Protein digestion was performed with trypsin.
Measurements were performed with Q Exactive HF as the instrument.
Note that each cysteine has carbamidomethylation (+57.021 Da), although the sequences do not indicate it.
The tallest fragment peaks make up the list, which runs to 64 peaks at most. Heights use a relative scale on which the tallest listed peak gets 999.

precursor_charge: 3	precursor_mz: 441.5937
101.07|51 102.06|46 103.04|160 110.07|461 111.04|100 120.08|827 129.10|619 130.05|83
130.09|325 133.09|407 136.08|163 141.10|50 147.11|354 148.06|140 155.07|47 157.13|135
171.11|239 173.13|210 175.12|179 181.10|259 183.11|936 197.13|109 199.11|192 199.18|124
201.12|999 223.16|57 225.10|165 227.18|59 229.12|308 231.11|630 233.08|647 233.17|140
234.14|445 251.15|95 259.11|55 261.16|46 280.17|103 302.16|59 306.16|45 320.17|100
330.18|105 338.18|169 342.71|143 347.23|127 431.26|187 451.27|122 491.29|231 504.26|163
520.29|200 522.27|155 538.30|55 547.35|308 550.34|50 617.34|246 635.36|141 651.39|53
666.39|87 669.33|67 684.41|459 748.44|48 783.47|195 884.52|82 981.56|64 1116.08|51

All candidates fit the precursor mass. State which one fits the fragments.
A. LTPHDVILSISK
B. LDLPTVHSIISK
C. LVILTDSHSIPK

B
Matches (b and y ions) = 4 for A, 11 for B and 1 for C.

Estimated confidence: firm, 99%
Ions assigned:
a2 201.12
y1-H2O 129.10
immonium H 110.07
y6 684.41
y2 234.14
y1 147.11
y1-NH3 130.09
y5 547.35
b2 229.12
y9²⁺ 491.29
y7 783.47
int(TVH) 338.18
int(PTVHS) 522.27
y6²⁺ 342.71
int(PTVHSI) 635.36
y3 347.23
int(HSII) 451.27
int(TVH-H2O) 320.17
y6-H2O 666.39
y8 884.52
y9 981.56